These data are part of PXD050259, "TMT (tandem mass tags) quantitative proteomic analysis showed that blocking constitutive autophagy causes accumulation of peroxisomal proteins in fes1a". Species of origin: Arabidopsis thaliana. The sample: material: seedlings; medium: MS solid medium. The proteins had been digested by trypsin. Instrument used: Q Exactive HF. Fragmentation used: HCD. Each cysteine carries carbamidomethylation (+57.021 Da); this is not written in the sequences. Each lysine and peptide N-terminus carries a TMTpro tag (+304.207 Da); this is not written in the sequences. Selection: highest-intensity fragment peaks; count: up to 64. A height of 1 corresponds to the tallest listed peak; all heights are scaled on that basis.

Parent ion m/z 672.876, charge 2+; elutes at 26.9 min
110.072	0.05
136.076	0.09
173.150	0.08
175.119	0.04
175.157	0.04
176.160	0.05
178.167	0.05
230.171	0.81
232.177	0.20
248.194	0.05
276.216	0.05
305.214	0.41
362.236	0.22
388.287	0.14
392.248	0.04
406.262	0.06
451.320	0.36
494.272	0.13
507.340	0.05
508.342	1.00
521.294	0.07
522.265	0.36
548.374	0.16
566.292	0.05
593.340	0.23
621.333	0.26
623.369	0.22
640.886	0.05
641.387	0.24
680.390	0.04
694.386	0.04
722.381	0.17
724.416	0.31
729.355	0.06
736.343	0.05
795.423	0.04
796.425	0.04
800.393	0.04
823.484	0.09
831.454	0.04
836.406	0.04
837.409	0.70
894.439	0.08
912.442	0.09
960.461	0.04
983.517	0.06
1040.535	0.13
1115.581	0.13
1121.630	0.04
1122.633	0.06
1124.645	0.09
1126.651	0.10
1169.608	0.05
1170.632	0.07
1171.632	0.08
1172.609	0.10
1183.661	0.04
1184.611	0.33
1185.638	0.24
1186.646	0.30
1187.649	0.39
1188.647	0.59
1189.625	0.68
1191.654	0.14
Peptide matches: {"GCVTDGK": 0.99}
Elemental formula: C44[13C]14H99N11[15N]4O18S; Share of listed intensity explained: 42%; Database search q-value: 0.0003; Measured neutral mass: 1343.737 Da
Explained peaks: [(305.214, "whole tag"), (362.236, "b1+"), (451.320, "y1+"), (494.272, "a2+"), (508.342, "y2+"), (522.265, "b2+"), (593.340, "a3+"), (621.333, "b3+"), (623.369, "y3+"), (694.386, "a4+"), (722.381, "b4+"), (724.416, "y4+"), (823.484, "y5+"), (837.409, "b5+"), (894.439, "b6+"), (983.517, "y6+")]